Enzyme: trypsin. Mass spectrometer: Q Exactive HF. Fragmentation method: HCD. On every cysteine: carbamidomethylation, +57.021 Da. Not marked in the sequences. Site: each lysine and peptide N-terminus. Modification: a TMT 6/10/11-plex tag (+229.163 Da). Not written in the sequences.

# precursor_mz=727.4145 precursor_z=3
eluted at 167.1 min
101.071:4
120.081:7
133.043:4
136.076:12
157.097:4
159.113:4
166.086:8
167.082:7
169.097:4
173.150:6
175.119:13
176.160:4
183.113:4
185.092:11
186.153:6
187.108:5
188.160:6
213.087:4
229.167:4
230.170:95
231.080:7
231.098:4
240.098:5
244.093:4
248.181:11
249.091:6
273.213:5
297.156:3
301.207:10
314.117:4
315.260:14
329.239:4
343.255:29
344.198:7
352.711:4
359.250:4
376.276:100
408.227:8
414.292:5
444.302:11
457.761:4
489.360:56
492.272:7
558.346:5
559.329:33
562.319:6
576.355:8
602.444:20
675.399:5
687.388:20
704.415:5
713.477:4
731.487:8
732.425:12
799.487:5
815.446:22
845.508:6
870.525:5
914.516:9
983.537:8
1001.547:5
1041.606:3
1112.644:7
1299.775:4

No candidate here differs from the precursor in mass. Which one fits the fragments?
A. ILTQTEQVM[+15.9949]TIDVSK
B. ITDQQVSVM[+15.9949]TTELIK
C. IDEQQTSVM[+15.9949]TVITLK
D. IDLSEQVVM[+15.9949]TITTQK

B, i.e. ITDQQVSVM[+15.9949]TTELIK. Tally of matched b and y ions: 2 for A, 11 for B, 3 for C and 2 for D.

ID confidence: secure
Assigned peaks: 376.276 [y1], 489.360 [y2], 602.444 [y3], 731.487 [y4], 343.255 [b1], 444.302 [b2], 559.329 [b3], 687.388 [b4], 815.446 [b5], 914.516 [b6], 1001.547 [b7], 359.250 [y1-NH3], 713.477 [y4-H2O], 983.537 [b7-H2O], 315.260 [a1], 159.113 [internal VS-CO], 169.097 [internal VS-H2O], 187.108 [internal VS], 213.087 [internal TE-H2O], 231.080 [internal M[+15.9949]T-H2O], 231.098 [internal TE], 244.093 [internal DQ], 249.091 [internal M[+15.9949]T], 101.071 [imm Q], 230.170 [cleaved tag]